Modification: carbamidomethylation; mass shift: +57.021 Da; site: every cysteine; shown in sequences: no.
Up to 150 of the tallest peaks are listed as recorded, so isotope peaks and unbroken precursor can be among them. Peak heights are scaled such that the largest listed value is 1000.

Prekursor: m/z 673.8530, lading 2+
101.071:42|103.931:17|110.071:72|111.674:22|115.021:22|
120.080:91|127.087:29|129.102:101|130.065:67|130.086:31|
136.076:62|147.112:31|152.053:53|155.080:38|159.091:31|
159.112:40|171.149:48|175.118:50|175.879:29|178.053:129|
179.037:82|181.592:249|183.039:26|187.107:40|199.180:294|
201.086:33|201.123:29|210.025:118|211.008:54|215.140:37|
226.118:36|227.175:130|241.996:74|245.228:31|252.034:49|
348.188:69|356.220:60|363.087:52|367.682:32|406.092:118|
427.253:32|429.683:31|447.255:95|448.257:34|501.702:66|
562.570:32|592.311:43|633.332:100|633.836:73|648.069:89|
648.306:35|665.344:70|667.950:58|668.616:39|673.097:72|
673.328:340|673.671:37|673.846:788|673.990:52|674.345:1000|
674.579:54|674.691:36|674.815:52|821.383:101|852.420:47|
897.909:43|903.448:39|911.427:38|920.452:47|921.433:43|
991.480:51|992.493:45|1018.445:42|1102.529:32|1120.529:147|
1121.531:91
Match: LIEAVDNMLSNK (prob. 99%)
Formula: C57H99N15O20S
Share of listed intensity explained: 20%
Species: Homo sapiens
Measured neutral mass: 1345.691 Da
Interpreted peaks: {"129.102": "y1-H2O+", "130.086": "y1-NH3+", "147.112": "y1+", "199.180": "a2+", "227.175": "b2+", "348.188": "y3+", "356.220": "b3+", "427.253": "b4+", "592.311": "y5+", "665.344": "prec-NH3++", "821.383": "y7+", "920.452": "y8+", "991.480": "y9+", "1102.529": "y10-H2O+", "1120.529": "y10+", "1121.531": "y10+ 13C"}

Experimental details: Sampled organism(s): Homo sapiens. Conditions of this sample: material: sural nerve tissue, fresh frozen; extract: RIPA buffer then 8 M urea, Bullet Blender; dose: 600 µg tissue. Digestion enzyme: trypsin. Spectra were acquired by HCD fragmentation; the instrument was Orbitrap Eclipse.